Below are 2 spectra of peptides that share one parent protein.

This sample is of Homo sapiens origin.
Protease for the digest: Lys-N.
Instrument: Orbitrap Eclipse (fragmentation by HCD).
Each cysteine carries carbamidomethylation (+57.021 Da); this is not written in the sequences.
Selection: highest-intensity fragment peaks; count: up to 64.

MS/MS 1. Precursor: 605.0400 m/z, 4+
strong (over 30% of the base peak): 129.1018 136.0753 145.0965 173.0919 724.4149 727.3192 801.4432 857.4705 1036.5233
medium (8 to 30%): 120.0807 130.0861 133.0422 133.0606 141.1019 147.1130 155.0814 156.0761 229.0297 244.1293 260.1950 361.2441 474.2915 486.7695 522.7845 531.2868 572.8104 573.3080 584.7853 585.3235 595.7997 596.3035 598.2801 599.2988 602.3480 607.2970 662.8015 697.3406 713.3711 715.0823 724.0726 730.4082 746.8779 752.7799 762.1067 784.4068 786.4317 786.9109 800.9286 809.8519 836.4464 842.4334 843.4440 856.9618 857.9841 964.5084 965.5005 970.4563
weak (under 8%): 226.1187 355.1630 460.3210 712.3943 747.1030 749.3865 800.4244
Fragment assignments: imm. Y (136.08) | b13 2+ (727.32) | y1-H2O (129.10) | y7 (801.44) | y6 (730.41) | imm. F (120.08) | b12 2+ (662.80) | y5 (602.35) | y1 (147.11) | y4 (474.29) | y2 (260.20) | b11 2+ (598.28) | y8 (964.51) | y1-NH3 (130.09) | y5-NH3 (585.32) | imm. C(cam) (133.04) | y6-H2O (712.39) | int. APG (226.12) | int. PGAE (355.16)
ID: KFCDYGKAPGAEEYAQQDVLK 0.99

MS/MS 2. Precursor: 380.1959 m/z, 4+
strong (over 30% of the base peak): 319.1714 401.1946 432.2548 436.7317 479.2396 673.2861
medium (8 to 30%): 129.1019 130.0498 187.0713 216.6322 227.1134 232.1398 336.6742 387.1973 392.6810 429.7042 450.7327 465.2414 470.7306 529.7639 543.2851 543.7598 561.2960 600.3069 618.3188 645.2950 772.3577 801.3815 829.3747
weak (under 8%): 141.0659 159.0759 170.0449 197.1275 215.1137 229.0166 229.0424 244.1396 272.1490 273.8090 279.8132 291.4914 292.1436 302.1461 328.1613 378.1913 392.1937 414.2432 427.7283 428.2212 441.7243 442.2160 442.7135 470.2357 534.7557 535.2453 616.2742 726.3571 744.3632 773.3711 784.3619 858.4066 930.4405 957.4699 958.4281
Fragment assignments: y3 (319.17) | y4 (432.25) | b8 2+ (401.19) | b10 2+ (479.24) | y6 (618.32) | y5 (561.30) | b8-NH3 2+ (392.68) | b8 (801.38) | b7 2+ (336.67) | b11 2+ (543.76) | b12 2+ (600.31) | y5-H2O (543.29) | int. GE (187.07) | b9 2+ (450.73) | y4 2+ (216.63) | y2 (232.14) | b10-NH3 2+ (470.73) | y2-NH3 (215.11) | y3-NH3 (302.15) | int. GE-CO (159.08) | b10-H2O 2+ (470.24) | b8-H2O 2+ (392.19) | b7-NH3 2+ (328.16) | y4-H2O (414.24) | b8-NH3 (784.36) | b10 (957.47) | int. SR (244.14) | b11-NH3 2+ (535.25) | b9-NH3 2+ isotope (442.71) | b11-H2O 2+ (534.76) | b9-NH3 2+ (442.22) | b6 2+ (272.15) | b9-H2O 2+ (441.72)
ID: KGGSRGEEVGELSRG 0.99

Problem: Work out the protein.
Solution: 2',3'-cyclic-nucleotide 3'-phosphodiesterase (CNP, P09543).

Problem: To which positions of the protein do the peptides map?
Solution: KFCDYGKAPGAEEYAQQDVLK (255-275), KGGSRGEEVGELSRG (356-370).

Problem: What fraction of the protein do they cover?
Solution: Coverage: 36 of 421 residues, 9%.